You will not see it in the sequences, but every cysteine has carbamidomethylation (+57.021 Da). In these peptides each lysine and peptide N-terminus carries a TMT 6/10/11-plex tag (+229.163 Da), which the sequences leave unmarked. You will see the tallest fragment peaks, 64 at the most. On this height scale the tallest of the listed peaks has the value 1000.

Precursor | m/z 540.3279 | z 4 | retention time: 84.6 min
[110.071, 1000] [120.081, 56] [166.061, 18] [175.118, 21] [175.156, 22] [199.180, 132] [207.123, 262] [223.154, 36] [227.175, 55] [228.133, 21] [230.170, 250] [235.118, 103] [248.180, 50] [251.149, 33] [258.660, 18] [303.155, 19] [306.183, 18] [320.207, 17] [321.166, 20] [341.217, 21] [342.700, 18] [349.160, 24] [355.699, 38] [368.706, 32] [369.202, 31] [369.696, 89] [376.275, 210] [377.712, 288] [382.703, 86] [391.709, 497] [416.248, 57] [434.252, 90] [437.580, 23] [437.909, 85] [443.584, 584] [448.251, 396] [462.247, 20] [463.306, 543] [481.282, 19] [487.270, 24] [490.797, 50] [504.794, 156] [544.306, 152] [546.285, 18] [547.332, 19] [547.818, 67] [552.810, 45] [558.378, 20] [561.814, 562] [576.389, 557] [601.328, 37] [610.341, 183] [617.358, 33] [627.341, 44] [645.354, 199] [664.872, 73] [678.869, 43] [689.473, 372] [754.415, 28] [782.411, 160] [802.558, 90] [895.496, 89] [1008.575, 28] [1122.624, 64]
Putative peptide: WQTHLINPHIILSK
How sure: 99%
Elemental formula: C96[13C]8H166N24[15N]2O23; Monoisotopic mass: 2157.2828 Da; Mass error: -0.2 ppm; Intensity explained: 78%; Bond coverage: 13 of 13; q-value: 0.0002; Order not shown by the fragments: none
Ions assigned:
- 376.275: y1
- 463.306: y2
- 576.389: y3
- 689.473: y4
- 802.558: y5
- 416.248: b1
- 544.306: b2
- 645.354: b3
- 782.411: b4
- 391.709: b4++
- 895.496: b5
- 448.251: b5++
- 1008.575: b6
- 504.794: b6++
- 1122.624: b7
- 561.814: b7++
- 610.341: b8++
- 678.869: b9++
- 223.154: y2-H2O++
- 558.378: y3-H2O
- 627.341: b3-H2O
- 382.703: b4-H2O++
- 552.810: b7-H2O++
- 617.358: a3
- 754.415: a4
- 199.180: int. LI-CO
- 207.123: int. PH-CO
- 227.175: int. LI
- 228.133: int. IN
- 235.118: int. PH
- 251.149: int. HL
- 341.217: int. LIN
- 349.160: int. NPH
- 462.247: int. INPH
- 110.071: H immonium
- 230.170: cleaved tag

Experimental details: The protease here was trypsin.